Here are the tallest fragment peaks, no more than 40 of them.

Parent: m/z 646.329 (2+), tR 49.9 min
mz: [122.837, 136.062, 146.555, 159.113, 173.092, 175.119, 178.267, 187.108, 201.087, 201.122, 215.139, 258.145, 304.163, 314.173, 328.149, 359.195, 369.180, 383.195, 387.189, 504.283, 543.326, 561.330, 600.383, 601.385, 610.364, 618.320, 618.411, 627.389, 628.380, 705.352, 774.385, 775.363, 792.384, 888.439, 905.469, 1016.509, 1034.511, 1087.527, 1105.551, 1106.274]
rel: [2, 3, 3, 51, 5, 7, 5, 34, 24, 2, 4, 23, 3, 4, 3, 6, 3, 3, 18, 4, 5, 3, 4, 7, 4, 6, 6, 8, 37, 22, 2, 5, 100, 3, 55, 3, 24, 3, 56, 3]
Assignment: SVAEISSNSLER (0.99)
Calculated mass: 1290.6416 Da
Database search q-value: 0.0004
Protein match: E3 ubiquitin-protein ligase UBR4 (UBR4, Q5T4S7)
Residues: 1325-1336
Labelled peaks: y(7) 792.384, y(10) 1105.551, y(8) 905.469, a(2) 159.113, b(2) 187.108, y(9) 1034.511, int(AE) 201.087, b(3) 258.145, y(6) 705.352, b(4) 387.189, y(1) 175.119, a(4) 359.195, y(5) 618.320, int(AE-CO) 173.092, y(7)-NH3 775.363, int(AEI) 314.173, b(4)-H2O 369.180, y(2) 304.163, y(9)-H2O 1016.509, y(8)-NH3 888.439, int(IS) 201.122

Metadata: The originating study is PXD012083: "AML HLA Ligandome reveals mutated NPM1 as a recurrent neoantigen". The biological source of the sample is Homo sapiens. Sample details: clinical group: acute myeloid leukemia; extract: HLA-bound peptides (immunoprecipitation). Undigested sample; no protease applied. Fragmented using HCD.